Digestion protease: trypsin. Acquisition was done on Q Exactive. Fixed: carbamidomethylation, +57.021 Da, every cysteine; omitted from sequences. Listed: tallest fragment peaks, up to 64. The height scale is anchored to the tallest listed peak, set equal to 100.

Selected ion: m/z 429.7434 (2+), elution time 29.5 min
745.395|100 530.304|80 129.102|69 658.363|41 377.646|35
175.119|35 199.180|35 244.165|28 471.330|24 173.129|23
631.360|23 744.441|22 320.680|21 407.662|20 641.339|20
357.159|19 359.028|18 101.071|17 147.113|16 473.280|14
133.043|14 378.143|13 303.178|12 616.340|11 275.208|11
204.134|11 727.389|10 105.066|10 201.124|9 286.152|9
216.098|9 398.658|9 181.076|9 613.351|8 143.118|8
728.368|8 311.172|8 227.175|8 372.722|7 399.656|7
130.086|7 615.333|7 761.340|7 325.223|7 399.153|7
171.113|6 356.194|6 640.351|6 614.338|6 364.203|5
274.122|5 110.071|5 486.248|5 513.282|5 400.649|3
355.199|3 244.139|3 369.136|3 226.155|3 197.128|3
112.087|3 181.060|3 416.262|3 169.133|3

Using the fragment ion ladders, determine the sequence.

Given a precursor m/z of 429.7434 and a charge of 2+, the neutral mass equals 857.472 Da.

With water plus a proton (19.018) as the starting point, the y ladder from the C-terminus reads:
y1 175.119: +156.101 = R
y2 303.178: +128.059 = Q
y3 416.262: +113.084 = L/I
y4 473.280: +57.018 = G
y5 530.304: +57.024 = G
y6 658.363: +128.059 = Q
y7 745.395: +87.032 = S
Subtract the last y ion from the whole peptide (MH+): 113.08 = L/I

Calculated mass 857.472 Da; matched peptide ISQGGLQR. The mass differences alone cannot distinguish L from I.

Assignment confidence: firm, 99%
Labelled peaks:
imm. Q	101.07
imm. R-NH3	112.09
a2	173.13
y1	175.12
b2	201.12
y2-NH3	286.15
y2	303.18
b3-H2O	311.17
internal QGGL	356.19
y3	416.26
y4	473.28
y5-NH3	513.28
y5	530.30
y6-NH3	641.34
y6	658.36
y7-H2O	727.39
y7-NH3	728.37
y7	745.40